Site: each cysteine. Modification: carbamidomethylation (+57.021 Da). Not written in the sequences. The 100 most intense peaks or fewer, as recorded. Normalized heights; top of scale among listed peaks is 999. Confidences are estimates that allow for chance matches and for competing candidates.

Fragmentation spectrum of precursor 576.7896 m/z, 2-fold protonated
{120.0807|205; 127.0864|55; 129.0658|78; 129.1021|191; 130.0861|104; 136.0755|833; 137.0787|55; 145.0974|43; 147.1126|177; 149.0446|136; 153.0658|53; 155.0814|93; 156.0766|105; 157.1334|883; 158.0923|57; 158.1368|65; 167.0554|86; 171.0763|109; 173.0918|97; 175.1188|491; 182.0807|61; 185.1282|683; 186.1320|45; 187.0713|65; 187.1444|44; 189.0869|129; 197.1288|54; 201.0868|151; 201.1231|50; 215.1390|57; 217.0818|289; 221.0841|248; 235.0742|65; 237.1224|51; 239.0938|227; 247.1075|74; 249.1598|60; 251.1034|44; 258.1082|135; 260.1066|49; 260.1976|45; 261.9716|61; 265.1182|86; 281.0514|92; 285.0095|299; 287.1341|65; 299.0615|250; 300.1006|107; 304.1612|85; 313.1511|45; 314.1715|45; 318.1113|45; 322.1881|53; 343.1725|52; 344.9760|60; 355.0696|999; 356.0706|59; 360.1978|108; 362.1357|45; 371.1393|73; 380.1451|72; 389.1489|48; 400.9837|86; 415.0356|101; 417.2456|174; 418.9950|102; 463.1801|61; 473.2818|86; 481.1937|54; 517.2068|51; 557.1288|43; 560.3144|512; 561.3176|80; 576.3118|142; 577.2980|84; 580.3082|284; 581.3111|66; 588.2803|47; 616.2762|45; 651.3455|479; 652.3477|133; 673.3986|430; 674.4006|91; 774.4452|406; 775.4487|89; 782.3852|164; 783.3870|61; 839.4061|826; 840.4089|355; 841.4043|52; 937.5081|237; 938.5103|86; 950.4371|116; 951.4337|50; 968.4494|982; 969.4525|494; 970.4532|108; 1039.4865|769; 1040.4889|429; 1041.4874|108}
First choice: IAEGMAYIER (prob. 99%)
Mods: none
Elemental formula: C50H81N13O16S
Monoisotopic mass: 1151.5645 Da
Bond coverage: 9 of 9
Observed mass: 1151.565 Da
Peptide ends: one end was not made by the enzyme
Residues the ladder does not order: none
Peak annotations:
m/z 136.0755: Y immonium
m/z 137.0787: Y immonium M+1
m/z 157.1334: a2
m/z 158.0923: y1-NH3
m/z 158.1368: a2 M+1
m/z 173.0918: internal AE-CO
m/z 175.1188: y1
m/z 185.1282: b2
m/z 186.1320: b2 M+1
m/z 187.0713: internal EG
m/z 201.0868: internal AE
m/z 258.1082: internal AEG
m/z 260.1066: internal GMA
m/z 287.1341: y2-NH3
m/z 300.1006: internal EGM-H2O
m/z 304.1612: y2
m/z 314.1715: b3
m/z 318.1113: internal EGM
m/z 389.1489: internal AEGM
m/z 417.2456: y3
m/z 580.3082: y4
m/z 581.3111: y4 M+1
m/z 651.3455: y5
m/z 652.3477: y5 M+1
m/z 782.3852: y6
m/z 783.3870: y6 M+1
m/z 839.4061: y7
m/z 840.4089: y7 M+1
m/z 950.4371: y8-H2O
m/z 951.4337: y8-H2O M+1
m/z 968.4494: y8
m/z 969.4525: y8 M+1
m/z 970.4532: y8 M+2
m/z 1039.4865: y9
m/z 1040.4889: y9 M+1
m/z 1041.4874: y9 M+2

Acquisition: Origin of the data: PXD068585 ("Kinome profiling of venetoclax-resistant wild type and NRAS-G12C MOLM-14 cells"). Species: Homo sapiens. Digestion of the proteins employed trypsin. MS2 spectra: HCD, acquired on Q Exactive HF.